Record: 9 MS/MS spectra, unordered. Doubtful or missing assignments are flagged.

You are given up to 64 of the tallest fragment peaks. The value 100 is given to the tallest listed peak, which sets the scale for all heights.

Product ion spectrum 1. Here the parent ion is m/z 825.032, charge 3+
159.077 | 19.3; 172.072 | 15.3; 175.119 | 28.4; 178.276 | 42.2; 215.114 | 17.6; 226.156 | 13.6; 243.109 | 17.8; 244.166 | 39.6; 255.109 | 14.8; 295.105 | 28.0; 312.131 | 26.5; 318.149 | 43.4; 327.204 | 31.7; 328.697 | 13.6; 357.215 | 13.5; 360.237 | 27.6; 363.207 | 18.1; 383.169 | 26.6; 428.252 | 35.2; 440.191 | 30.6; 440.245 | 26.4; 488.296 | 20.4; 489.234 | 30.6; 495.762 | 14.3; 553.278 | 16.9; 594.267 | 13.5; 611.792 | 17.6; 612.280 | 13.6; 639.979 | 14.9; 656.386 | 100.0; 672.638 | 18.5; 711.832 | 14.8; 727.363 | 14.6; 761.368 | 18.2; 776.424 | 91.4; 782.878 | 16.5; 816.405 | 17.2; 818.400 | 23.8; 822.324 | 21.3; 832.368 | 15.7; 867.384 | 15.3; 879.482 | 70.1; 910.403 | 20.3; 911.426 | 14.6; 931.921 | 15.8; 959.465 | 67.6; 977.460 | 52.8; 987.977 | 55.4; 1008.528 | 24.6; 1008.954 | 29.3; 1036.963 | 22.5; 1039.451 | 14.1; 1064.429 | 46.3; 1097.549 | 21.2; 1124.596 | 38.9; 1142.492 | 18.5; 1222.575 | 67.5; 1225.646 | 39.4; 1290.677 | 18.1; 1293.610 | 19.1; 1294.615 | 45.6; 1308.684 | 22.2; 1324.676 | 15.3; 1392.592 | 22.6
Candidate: no peptide assigned
Measured neutral mass: 2472.074 Da

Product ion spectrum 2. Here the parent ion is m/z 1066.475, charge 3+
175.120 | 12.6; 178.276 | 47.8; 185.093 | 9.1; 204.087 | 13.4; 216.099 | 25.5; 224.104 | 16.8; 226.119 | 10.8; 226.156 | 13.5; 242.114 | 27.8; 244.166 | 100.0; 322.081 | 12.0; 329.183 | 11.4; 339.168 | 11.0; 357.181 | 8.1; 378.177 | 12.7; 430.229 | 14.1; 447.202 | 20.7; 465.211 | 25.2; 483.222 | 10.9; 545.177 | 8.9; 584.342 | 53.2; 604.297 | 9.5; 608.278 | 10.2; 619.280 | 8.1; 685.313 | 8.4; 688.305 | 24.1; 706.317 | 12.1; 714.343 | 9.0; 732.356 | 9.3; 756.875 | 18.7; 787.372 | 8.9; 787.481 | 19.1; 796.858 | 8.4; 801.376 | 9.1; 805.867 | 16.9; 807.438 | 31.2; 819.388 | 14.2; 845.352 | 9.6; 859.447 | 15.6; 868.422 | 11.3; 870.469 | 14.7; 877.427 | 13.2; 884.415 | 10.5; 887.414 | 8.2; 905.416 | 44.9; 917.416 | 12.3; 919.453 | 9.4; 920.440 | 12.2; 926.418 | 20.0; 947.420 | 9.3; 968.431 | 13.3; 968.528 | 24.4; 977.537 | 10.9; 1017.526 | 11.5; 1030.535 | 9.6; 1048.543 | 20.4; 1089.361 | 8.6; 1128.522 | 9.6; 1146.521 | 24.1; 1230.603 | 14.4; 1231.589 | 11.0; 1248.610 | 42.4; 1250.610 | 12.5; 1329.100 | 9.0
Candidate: none found
Measured neutral mass: 3196.403 Da

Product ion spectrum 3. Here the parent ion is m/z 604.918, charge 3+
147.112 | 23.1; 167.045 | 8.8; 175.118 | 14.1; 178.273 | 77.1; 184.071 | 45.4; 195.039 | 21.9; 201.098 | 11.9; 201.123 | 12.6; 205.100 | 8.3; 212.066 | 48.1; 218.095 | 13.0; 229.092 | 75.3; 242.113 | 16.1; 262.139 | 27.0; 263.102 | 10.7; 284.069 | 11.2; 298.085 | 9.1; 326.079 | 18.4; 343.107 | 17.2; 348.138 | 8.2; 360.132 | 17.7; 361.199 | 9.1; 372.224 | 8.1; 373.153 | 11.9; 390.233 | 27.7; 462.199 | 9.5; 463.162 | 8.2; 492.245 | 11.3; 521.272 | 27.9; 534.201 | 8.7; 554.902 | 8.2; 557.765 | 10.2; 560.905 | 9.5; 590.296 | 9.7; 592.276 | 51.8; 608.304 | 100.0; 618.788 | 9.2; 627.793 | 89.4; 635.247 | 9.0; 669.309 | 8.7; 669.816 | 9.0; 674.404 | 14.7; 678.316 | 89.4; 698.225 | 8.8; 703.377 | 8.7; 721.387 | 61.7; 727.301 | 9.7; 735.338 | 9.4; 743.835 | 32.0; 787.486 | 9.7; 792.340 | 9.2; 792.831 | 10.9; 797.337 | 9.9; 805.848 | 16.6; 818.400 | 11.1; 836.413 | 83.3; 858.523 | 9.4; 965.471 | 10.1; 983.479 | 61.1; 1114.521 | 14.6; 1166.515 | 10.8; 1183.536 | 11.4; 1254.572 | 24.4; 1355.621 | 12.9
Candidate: NNMTAS[Phospho]MFDLSMKDK
Certainty: high
Modifications: phosphorylation on S6; Theoretical neutral mass: 1811.7293 Da; Explained intensity: 71%; Cleavages seen: 11 of 14; Measured neutral mass: 1811.732 Da
Peak labels: [(147.112, "y(1)+"), (201.098, "a(2)+"), (201.123, "internal LS"), (212.066, "b(2)-NH3+"), (229.092, "b(2)+"), (262.139, "y(2)+"), (263.102, "internal FD"), (343.107, "b(3)-NH3+"), (360.132, "b(3)+"), (361.199, "y(6)++"), (372.224, "y(3)-H2O+"), (390.233, "y(3)+"), (462.199, "internal SMKD"), (492.245, "y(8)++"), (521.272, "y(4)+"), (557.765, "y(9)++"), (590.296, "y(5)-H2O+"), (592.276, "y(10)-H3PO4++"), (608.304, "y(5)+"), (627.793, "y(11)-H3PO4++"), (678.316, "y(12)-H3PO4++"), (703.377, "y(6)-H2O+"), (721.387, "y(6)+"), (727.301, "y(12)++"), (743.835, "y(13)-H3PO4++"), (792.831, "y(13)++"), (818.400, "y(7)-H2O+"), (836.413, "y(7)+"), (965.471, "y(8)-H2O+"), (983.479, "y(8)+"), (1114.521, "y(9)+"), (1183.536, "y(10)-H3PO4+"), (1254.572, "y(11)-H3PO4+"), (1355.621, "y(12)-H3PO4+")]

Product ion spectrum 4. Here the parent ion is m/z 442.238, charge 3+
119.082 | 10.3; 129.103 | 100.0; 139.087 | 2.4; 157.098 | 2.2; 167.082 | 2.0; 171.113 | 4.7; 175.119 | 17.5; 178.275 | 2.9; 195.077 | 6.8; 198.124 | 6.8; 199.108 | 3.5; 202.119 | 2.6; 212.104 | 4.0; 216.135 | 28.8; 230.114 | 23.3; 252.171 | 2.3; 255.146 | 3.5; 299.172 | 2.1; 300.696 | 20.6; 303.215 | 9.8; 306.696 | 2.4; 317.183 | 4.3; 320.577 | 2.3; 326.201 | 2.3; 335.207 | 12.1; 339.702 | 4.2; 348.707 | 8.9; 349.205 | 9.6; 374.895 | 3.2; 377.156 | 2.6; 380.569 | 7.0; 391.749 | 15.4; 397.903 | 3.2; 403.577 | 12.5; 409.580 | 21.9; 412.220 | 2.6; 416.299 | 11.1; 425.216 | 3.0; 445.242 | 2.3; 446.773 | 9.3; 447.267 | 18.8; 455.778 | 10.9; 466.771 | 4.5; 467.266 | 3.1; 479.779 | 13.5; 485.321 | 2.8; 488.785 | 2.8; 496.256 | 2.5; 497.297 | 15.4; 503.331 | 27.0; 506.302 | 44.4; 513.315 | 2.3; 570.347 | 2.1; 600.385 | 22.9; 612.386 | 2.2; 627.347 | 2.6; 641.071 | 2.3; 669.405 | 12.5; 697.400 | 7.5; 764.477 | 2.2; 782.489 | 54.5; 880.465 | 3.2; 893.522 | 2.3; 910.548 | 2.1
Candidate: SKTQLS[Phospho]PSIKR
Certainty: high
Modifications: phosphorylation on S6; Theoretical neutral mass: 1323.6912 Da; Explained intensity: 57%; Cleavages seen: 8 of 10; Measured neutral mass: 1323.692 Da
Peak labels: [(175.119, "y(1)+"), (198.124, "b(2)-H2O+"), (199.108, "b(2)-NH3+"), (202.119, "internal TQ-CO"), (212.104, "internal TQ-H2O"), (216.135, "b(2)+"), (230.114, "internal TQ"), (252.171, "y(4)++"), (299.172, "b(3)-H2O+"), (300.696, "y(5)++"), (303.215, "y(2)+"), (317.183, "b(3)+"), (335.207, "y(6)-H3PO4++"), (391.749, "y(7)-H3PO4++"), (409.580, "precursor-H3PO4+++"), (416.299, "y(3)+"), (445.242, "b(4)+"), (455.778, "y(8)-H3PO4++"), (485.321, "y(4)-H2O+"), (496.256, "y(8)-NH3++"), (503.331, "y(4)+"), (506.302, "y(9)-H3PO4++"), (570.347, "y(10)-H3PO4++"), (600.385, "y(5)+"), (627.347, "b(6)-H3PO4+"), (669.405, "y(6)-H3PO4+"), (782.489, "y(7)-H3PO4+"), (880.465, "y(7)+"), (910.548, "y(8)-H3PO4+")]

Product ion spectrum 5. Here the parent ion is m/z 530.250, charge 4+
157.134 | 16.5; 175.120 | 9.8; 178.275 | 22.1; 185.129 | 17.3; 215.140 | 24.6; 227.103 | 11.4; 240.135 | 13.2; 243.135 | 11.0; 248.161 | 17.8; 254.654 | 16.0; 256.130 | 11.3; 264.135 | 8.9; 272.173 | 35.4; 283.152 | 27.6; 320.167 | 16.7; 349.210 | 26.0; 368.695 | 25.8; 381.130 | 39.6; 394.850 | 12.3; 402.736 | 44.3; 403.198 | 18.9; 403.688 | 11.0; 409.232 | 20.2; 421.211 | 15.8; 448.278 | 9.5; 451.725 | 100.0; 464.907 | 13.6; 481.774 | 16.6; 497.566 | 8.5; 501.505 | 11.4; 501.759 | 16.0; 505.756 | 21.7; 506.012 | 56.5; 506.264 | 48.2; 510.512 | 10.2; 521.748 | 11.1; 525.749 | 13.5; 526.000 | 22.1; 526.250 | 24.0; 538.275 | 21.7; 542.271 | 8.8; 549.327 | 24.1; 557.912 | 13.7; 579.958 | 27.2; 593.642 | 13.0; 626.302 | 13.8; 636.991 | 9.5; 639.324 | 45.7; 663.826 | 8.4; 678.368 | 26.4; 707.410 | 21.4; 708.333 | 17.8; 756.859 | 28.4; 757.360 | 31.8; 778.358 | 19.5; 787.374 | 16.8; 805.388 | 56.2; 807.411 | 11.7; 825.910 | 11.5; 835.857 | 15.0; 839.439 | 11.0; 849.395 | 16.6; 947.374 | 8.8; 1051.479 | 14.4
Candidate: GRS[Phospho]PKGEFKDEEETVTTK
Certainty: high
Modifications: phosphorylation on S3; Theoretical neutral mass: 2116.9678 Da; Explained intensity: 31%; Cleavages seen: 11 of 17; Measured neutral mass: 2116.971 Da
Peak labels: [(248.161, "y(2)+"), (254.654, "b(5)-H3PO4++"), (283.152, "b(3)-H3PO4+"), (349.210, "y(3)+"), (381.130, "b(3)+"), (394.850, "b(10)+++"), (448.278, "y(4)+"), (505.756, "precursor-H3PO4++++"), (525.749, "precursor-H2O++++"), (526.000, "precursor-NH3++++"), (526.250, "y(9)++"), (549.327, "y(5)+"), (579.958, "y(15)+++"), (663.826, "y(11)++"), (678.368, "y(6)+"), (756.859, "y(13)++"), (757.360, "y(13)++ isotope"), (807.411, "y(7)+"), (835.857, "b(14)++"), (1051.479, "y(9)+")]

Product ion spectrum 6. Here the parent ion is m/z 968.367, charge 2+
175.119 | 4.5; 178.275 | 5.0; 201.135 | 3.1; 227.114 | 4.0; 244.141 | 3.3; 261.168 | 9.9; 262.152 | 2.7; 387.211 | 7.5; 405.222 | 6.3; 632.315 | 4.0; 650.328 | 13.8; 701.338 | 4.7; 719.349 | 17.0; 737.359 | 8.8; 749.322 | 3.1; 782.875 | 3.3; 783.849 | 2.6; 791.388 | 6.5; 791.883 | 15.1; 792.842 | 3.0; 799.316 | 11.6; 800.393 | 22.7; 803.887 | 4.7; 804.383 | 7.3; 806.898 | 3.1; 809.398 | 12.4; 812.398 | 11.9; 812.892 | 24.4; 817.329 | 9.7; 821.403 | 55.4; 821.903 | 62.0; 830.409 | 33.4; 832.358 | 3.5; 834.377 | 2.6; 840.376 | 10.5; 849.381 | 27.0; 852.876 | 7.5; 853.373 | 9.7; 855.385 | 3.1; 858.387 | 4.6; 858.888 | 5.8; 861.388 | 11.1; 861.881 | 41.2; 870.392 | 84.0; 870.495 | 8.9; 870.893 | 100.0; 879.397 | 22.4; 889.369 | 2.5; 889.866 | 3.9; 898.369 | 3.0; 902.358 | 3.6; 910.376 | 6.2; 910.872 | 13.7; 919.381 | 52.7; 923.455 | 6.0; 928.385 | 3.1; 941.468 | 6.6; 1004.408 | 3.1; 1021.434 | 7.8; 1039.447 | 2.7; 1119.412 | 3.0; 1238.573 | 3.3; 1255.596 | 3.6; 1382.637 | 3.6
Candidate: no confident match
Measured neutral mass: 1934.719 Da

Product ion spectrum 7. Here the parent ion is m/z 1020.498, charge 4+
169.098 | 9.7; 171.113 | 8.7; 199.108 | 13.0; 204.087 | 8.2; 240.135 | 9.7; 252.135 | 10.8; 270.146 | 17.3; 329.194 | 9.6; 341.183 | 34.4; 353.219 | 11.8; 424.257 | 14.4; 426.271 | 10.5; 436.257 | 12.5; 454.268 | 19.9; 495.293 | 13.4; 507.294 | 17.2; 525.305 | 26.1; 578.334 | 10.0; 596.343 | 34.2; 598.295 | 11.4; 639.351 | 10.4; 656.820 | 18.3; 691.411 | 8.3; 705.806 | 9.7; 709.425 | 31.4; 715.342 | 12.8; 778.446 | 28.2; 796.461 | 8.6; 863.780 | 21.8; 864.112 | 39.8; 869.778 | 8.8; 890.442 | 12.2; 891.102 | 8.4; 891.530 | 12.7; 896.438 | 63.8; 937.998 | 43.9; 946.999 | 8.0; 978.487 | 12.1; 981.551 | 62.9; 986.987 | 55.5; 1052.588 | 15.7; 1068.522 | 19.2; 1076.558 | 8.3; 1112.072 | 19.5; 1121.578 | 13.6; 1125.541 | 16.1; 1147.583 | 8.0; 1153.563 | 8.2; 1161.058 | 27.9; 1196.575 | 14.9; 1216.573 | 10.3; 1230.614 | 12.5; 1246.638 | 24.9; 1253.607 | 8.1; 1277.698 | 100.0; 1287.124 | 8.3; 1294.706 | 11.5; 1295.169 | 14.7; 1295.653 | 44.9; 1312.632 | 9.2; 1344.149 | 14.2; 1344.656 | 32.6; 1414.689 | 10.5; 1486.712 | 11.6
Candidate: TPAALAALSLTGS[Phospho]GTPPTAANYPSSS[Phospho]RTPQAPASANLVGPR
Certainty: very low
Alternative assignments: TPAALAALSLTGS[Phospho]GTPPTAANYPSS[Phospho]SRTPQAPASANLVGPR (very low); TPAALAALSLTGS[Phospho]GTPPTAANYPS[Phospho]SSRTPQAPASANLVGPR (very low); TPAALAALSLTGS[Phospho]GTPPTAANYPSSSRT[Phospho]PQAPASANLVGPR (very low)
Positional isomers that this scan does not fully resolve.
Measured neutral mass: 4077.963 Da
Peak labels under the best match: [(169.098, "internal PA"), (171.113, "a(2)+"), (199.108, "b(2)+"), (240.135, "internal PAA"), (252.135, "b(3)-H2O+"), (270.146, "b(3)+"), (329.194, "y(3)+"), (341.183, "b(4)+"), (353.219, "internal PAAL"), (424.257, "internal PAALA"), (426.271, "a(5)+"), (436.257, "b(5)-H2O+"), (454.268, "b(5)+"), (495.293, "internal PAALAA"), (507.294, "b(6)-H2O+"), (525.305, "b(6)+"), (578.334, "b(7)-H2O+"), (596.343, "b(7)+"), (639.351, "y(13)++"), (691.411, "b(8)-H2O+"), (709.425, "b(8)+"), (778.446, "b(9)-H2O+"), (796.461, "b(9)+"), (891.530, "b(10)-H2O+"), (896.438, "y(26)+++"), (937.998, "y(19)-H3PO4++"), (981.551, "y(10)+"), (986.987, "y(19)++"), (1052.588, "y(11)+"), (1068.522, "y(20)++"), (1076.558, "y(21)-H3PO4++"), (1112.072, "y(22)-H3PO4++"), (1125.541, "y(21)++"), (1147.583, "y(23)-H3PO4++"), (1161.058, "y(22)++"), (1196.575, "y(23)++"), (1246.638, "y(25)-H3PO4++"), (1277.698, "y(13)+"), (1287.124, "y(25)-NH3++"), (1294.706, "b(15)-H3PO4+"), (1295.169, "y(26)-H3PO4++"), (1344.149, "y(26)++"), (1344.656, "y(26)++ isotope")]

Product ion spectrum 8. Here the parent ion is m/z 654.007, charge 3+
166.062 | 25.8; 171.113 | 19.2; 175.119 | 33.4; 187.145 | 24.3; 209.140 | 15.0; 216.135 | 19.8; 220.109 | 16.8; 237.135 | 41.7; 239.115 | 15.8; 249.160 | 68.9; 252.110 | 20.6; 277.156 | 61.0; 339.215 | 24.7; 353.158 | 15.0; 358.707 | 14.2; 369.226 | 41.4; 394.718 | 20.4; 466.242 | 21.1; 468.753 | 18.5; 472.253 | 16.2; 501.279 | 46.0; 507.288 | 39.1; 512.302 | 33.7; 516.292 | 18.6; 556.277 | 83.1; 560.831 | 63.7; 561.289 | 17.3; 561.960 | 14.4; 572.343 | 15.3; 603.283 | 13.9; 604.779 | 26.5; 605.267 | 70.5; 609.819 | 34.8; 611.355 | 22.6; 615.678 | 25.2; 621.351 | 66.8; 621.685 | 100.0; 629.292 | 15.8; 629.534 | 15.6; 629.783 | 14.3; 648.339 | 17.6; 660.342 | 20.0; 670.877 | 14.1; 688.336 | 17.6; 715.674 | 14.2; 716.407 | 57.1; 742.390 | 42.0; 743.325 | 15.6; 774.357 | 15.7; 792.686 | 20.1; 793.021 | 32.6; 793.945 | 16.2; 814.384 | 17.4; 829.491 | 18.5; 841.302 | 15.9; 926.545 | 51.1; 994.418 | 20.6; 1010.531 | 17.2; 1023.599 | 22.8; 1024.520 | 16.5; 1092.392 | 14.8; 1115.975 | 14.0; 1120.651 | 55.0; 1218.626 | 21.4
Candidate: LYINHTPPPLSKS[Phospho]KER
Certainty: high
Modifications: phosphorylation on S13; Theoretical neutral mass: 1958.9979 Da; Explained intensity: 56%; Cleavages seen: 7 of 15; Measured neutral mass: 1958.999 Da
Peak labels: [(175.119, "y(1)+"), (216.135, "internal SK"), (239.115, "internal HT"), (249.160, "a(2)+"), (252.110, "internal NH"), (277.156, "b(2)+"), (353.158, "internal NHT"), (358.707, "y(6)-H3PO4++"), (466.242, "internal INHT"), (468.753, "b(8)++"), (501.279, "y(4)-H3PO4+"), (512.302, "y(9)-H3PO4++"), (560.831, "y(10)-H3PO4++"), (561.289, "y(9)++"), (561.960, "y(14)+++"), (609.819, "y(10)++"), (611.355, "y(11)-H3PO4++"), (621.351, "precursor-H3PO4+++"), (621.685, "precursor-H3PO4+++ isotope"), (648.339, "precursor-NH3+++"), (660.342, "y(11)++"), (716.407, "y(6)-H3PO4+"), (742.390, "b(6)+"), (814.384, "y(6)+"), (829.491, "y(7)-H3PO4+"), (926.545, "y(8)-H3PO4+"), (1023.599, "y(9)-H3PO4+"), (1024.520, "y(8)+"), (1120.651, "y(10)-H3PO4+"), (1218.626, "y(10)+")]

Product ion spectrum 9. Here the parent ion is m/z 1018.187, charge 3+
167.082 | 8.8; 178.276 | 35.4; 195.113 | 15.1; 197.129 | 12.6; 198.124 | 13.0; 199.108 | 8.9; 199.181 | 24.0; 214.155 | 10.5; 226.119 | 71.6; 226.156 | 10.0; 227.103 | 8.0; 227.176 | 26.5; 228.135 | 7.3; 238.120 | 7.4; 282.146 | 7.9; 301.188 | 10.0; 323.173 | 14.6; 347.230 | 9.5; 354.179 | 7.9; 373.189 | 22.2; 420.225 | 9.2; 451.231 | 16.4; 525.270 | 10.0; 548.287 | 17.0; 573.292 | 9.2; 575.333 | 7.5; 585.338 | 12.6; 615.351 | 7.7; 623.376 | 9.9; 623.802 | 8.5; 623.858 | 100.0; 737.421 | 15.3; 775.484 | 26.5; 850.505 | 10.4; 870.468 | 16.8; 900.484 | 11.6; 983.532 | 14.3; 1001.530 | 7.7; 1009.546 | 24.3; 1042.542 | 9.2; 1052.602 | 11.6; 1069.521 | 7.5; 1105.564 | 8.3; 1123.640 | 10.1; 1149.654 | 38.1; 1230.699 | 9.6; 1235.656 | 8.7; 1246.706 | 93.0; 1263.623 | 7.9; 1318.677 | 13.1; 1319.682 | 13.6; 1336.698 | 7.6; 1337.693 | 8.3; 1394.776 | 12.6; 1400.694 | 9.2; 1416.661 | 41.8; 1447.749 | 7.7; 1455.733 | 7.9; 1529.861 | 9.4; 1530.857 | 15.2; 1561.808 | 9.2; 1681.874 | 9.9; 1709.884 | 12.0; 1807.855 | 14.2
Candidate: none found
Measured neutral mass: 3051.539 Da

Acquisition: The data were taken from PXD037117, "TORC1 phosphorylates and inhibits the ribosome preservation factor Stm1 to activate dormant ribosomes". Organisms in this study: Saccharomyces cerevisiae and Homo sapiens. Acquisition instrument: Orbitrap Fusion Lumos.